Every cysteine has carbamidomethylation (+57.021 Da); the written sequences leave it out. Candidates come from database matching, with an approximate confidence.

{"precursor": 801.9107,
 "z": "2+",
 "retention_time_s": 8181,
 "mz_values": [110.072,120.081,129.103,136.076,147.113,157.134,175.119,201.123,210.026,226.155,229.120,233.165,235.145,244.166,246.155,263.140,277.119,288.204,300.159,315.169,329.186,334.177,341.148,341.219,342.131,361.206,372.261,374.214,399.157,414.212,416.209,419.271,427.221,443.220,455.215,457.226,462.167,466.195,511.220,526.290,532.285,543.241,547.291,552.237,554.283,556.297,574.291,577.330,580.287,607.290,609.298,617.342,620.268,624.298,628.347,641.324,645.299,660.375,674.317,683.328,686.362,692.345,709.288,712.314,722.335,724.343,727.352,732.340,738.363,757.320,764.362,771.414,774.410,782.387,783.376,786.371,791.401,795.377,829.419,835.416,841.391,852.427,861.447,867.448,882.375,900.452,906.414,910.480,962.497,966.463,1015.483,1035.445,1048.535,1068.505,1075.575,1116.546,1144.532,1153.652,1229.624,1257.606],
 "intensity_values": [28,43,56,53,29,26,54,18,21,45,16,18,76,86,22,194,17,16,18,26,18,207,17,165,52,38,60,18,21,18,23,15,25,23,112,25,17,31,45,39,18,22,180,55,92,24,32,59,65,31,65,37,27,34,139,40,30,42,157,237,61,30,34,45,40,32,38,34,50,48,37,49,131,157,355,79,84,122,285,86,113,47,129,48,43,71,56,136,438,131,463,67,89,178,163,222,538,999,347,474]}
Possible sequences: {"ALDNNLTSNIWVDK": "99%"}
Modifications: none
Mass error: +1.2 ppm
Matched intensity: 17%
Cleavages seen: 9 of 13
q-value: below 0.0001
Peak labels: 962.497 = y8 | 829.419 = b8 | 547.291 = y4 | 1075.575 = y9 | 774.410 = y6 | 861.447 = y7 | 129.103 = y1-H2O | 511.220 = b5-NH3 | 660.375 = y5 | 641.324 = b6 | 361.206 = y3 | 624.298 = b6-NH3 | 147.113 = y1 | 157.134 = a2 | 300.159 = b3

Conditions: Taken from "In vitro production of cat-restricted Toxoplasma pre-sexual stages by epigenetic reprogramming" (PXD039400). Species listed for the study: Homo sapiens and Toxoplasma gondii RH. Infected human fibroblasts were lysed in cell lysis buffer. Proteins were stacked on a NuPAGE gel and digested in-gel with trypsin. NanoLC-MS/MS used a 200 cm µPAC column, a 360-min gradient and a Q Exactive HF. The sample: strain: RH AP2XII-1 mAID / AP2XI-2 mAID; material: infected human foreskin fibroblast cells; genotype: AP2XII-1 and AP2XI-2 conditional double knockdown (auxin-inducible degron); treatment: indole-3-acetic acid (AP2 depletion); time: 48 h; medium: DMEM with 10% fetal bovine serum. Proteolysis: trypsin. MS/MS acquired on Q Exactive HF.